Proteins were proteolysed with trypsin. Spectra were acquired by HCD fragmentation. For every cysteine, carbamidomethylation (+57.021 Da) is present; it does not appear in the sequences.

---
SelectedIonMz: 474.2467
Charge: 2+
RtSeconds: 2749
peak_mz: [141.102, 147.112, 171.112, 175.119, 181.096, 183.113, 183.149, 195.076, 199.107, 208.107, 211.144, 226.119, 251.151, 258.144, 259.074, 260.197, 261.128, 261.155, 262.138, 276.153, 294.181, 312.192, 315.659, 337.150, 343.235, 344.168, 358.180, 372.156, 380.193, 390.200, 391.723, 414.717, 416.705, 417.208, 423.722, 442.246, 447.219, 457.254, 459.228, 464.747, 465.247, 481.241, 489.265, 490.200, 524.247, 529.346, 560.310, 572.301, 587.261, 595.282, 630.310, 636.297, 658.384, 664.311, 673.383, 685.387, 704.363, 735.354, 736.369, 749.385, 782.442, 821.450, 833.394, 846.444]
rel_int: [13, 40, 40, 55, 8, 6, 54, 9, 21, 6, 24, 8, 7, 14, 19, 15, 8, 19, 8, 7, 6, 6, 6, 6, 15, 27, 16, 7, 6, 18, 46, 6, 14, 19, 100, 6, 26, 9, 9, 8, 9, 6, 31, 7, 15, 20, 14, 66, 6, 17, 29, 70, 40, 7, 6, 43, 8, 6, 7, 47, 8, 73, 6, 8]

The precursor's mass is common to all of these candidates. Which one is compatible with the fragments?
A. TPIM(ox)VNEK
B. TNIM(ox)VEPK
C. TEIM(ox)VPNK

The answer is A. b and y ions matched: 11 for A, 3 for B and 4 for C.

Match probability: 0.99
Peak assignments: 423.722 y7++; 636.297 y5; 572.301 y5-CH4SO; 749.385 y6; 391.723 y7-CH4SO++; 685.387 y6-CH4SO; 171.112 a2; 147.112 y1; 489.265 y4; 199.107 b2; 390.200 y3; 358.180 int. PIM(ox); 258.144 y2-H2O; 465.247 precursor-H2O++; 459.228 b4; 846.444 y7; 782.442 y7-CH4SO; 181.096 b2-H2O; 276.153 y2; 442.246 precursor-CH4SO++; 312.192 b3; 294.181 b3-H2O; 414.717 y7-H2O++